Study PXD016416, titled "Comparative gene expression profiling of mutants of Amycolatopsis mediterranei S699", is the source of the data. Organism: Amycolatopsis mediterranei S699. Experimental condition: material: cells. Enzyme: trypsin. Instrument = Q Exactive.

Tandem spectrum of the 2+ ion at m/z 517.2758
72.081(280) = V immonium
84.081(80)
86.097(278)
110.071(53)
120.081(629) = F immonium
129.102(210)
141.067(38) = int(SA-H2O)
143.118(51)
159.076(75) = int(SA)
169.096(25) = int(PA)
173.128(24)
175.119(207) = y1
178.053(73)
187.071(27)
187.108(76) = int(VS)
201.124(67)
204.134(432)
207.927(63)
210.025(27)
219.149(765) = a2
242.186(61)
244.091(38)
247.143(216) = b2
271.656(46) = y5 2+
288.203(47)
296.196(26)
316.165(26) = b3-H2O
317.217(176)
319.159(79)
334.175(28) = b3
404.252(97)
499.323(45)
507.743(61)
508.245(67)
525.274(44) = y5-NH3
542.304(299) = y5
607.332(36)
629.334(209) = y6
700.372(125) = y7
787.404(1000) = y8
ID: FVSASPAAQR
Chance of being right: 99%
Modifications: none | Monoisotopic mass: 1032.5352 Da | Share of listed intensity explained: 66% | Protein match: Phospho-2-dehydro-3-deoxyheptonate aldolase (RAM_11765, A0A9R0U7Q0) | Protein positions: 201-210 | Taxon: Amycolatopsis mediterranei | Observed mass: 1032.537 Da | Cleavage: one end was not made by the enzyme | Residues whose order the peaks leave open: F1-V2, P6-Q9